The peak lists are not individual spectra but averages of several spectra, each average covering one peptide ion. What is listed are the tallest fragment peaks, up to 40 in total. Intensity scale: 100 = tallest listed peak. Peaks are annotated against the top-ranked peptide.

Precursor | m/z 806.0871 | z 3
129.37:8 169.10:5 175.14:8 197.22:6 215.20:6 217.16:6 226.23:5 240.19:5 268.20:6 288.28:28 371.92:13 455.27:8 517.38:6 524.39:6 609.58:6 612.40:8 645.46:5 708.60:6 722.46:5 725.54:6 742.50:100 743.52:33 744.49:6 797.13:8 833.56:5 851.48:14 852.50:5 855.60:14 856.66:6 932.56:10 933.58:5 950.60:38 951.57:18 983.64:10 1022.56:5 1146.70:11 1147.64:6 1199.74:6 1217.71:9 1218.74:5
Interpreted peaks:
y1+: 175.14
y2+: 288.28
y4+: 517.38
y5+: 645.46
y6+: 742.50
y6++: 371.92
y7+: 855.60
y8+: 983.64
b7+: 722.46
b8+: 851.48
b10++: 524.39
b11+: 1146.70
b12+: 1217.71
b12++: 609.58
b8-H2O+: 833.56
b9-H2O+: 932.56
b14-H2O++: 708.60
a2+: 215.20
b9+ or b18++: 950.60
y6+ isotope: 743.52
b8+ isotope: 852.50
y7+ isotope: 856.66
b9-H2O+ isotope: 933.58
b11+ isotope: 1147.64
b12+ isotope: 1218.74
Candidate sequences:
1. EITAVAHEVPVASEQIPQNDIR | 99%
Elemental formula: C104H170N30O36; Explained intensity: 77%; Bond coverage: 12 of 21; Residues whose order the peaks leave open: E1-H7, V9-P10, S13-E14, N19-D20

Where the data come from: Sampled organism(s): Zea mays. Method used for fragmentation: HCD. Fragment masses are of low resolution, good to about 0.5 m/z.